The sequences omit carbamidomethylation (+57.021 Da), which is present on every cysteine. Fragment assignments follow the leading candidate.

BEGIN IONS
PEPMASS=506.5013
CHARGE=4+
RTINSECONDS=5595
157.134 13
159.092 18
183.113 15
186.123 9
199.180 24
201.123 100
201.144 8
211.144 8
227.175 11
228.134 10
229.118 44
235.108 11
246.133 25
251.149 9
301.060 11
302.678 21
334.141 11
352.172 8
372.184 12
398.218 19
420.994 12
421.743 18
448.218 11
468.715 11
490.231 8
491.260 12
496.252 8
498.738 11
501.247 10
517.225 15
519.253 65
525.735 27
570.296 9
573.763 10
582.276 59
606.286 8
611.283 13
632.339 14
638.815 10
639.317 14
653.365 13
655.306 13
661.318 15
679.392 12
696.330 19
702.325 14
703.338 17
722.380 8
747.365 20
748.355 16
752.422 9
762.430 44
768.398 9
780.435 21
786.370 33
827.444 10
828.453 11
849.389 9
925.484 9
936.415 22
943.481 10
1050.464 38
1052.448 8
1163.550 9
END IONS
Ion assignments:
496.252 → y3+ +YWK
611.283 → y4+ +D
849.389 → y6+ +TH
936.415 → y7+ +S
468.715 → y7++
1050.464 → y8+ +N
525.735 → y8++
1163.550 → y9+ +I
582.276 → y9++
638.815 → y10++ +I
696.330 → y11++ +D
186.123 → b2+ +GK
448.218 → b4+ +DF
519.253 → b5+ +A
632.339 → b6+ +I
747.365 → b7+ +D
517.225 → y8-NH3++
573.763 → y9-NH3++
501.247 → b5-H2O+
491.260 → a5+
334.141 → int(DFA)
159.092 → Imm-W
639.317 → y10++ iso1
Interpretation: GKDFAIDIINSTHDYWK
ID confidence: 99%
Modified residues: none
Elemental formula: C93H135N23O28
Calculated monoisotopic mass: 2021.9847 Da
Precursor mass error: -4.2 ppm
Cleavages seen: 11 of 16
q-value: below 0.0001
Stretches of unproven order: G1-K2, D3-F4, T12-H13, Y15-K17

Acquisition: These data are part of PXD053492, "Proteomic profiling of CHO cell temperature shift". The sample derives from Cricetulus griseus. The sample: strain: CHO-K1 (monoclonal antibody producing); material: cells; medium: SFM-II; treatment: temperature shift to 31 °C. Proteins were cut into peptides with trypsin. Instrument: Orbitrap Eclipse, HCD.